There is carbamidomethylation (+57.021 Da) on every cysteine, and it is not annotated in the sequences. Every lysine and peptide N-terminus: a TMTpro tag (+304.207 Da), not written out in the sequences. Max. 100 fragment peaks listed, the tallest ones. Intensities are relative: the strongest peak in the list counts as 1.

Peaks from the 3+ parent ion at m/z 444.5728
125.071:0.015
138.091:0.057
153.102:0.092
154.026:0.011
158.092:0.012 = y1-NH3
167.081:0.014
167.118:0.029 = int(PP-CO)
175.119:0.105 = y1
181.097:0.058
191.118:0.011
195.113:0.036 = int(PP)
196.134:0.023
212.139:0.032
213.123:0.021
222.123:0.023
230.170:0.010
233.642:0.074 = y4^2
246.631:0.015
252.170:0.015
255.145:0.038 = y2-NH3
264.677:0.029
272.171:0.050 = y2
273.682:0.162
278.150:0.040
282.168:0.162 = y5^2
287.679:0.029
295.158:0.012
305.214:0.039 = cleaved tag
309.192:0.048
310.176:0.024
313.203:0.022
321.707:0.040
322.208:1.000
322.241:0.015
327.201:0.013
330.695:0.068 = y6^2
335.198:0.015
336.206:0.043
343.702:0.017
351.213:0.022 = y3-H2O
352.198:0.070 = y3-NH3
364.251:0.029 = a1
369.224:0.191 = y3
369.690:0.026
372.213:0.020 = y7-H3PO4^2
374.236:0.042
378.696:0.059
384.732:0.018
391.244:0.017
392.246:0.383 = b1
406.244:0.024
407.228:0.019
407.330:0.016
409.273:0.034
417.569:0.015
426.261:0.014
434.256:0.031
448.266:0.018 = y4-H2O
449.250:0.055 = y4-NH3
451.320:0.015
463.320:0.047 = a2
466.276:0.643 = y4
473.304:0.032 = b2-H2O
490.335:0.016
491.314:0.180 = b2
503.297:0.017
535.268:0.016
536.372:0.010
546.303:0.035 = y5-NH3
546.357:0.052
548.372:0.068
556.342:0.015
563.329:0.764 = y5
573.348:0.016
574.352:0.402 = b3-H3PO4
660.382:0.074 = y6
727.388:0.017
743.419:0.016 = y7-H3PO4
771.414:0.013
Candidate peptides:
1) SVT[+79.9663]PPPPPR | 99%
Mods: phosphorylation on T3
Molecular formula: C51[13C]7H96N13[15N]2O18P
Monoisotopic mass: 1330.6971 Da
Share of listed intensity explained: 59%
Bond coverage: 8 of 8
Taxon: Homo sapiens
Measured neutral mass: 1330.697 Da

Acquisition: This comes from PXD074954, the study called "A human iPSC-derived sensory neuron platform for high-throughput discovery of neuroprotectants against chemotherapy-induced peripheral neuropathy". The sample derives from Homo sapiens. Conditions of this sample: run type: fraction series; extract: Fe-NTA phosphopeptide enrichment; fraction: 9. The peptides result from digestion with trypsin. Instrument = Orbitrap Ascend; fragmentation = HCD.